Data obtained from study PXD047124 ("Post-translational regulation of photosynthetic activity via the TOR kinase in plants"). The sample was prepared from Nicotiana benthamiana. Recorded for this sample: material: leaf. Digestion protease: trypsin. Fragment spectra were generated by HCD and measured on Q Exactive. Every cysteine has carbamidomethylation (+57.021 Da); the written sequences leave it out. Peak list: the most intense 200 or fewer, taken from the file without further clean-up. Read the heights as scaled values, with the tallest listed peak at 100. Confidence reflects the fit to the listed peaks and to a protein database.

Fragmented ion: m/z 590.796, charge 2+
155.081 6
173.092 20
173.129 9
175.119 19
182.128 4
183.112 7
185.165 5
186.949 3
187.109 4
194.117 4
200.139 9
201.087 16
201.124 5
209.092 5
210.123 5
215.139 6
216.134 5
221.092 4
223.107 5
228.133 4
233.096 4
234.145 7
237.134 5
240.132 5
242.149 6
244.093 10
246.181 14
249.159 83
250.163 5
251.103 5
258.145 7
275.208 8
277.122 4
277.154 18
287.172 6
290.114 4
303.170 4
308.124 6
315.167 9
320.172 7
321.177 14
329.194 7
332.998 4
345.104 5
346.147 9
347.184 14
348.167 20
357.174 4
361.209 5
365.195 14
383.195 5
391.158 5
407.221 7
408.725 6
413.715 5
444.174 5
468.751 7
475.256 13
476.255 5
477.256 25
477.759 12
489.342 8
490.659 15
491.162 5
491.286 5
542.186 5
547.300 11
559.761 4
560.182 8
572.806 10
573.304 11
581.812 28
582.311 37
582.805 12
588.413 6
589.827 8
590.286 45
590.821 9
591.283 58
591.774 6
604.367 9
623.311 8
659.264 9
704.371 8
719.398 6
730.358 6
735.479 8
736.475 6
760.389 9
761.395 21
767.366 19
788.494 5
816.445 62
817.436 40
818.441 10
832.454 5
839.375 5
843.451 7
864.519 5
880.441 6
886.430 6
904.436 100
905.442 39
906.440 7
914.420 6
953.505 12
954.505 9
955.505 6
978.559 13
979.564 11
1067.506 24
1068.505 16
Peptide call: IYSGGIDNDVK (99%)
Calculated monoisotopic mass: 1179.5772 Da; Share of listed intensity explained: 29%; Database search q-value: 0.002; Precursor neutral mass: 1179.577 Da; Stretches of unproven order: S3-G4, G5-D7, V10-K11
Peak assignments:
228.133,internal GGI
246.181,y(2)
249.159,a(2)
250.163,a(2) isotope
277.154,b(2)
290.114,internal YSG-H2O
308.124,internal YSG
315.167,internal SGGI
345.104,internal DND
361.209,y(3)
444.174,internal DNDV
475.256,y(4)
573.304,b(6)-H2O
760.389,y(7)
886.430,y(9)-H2O
904.436,y(9)
905.442,y(9) isotope
906.440,y(9) 2nd isotope
1067.506,y(10)
1068.505,y(10) isotope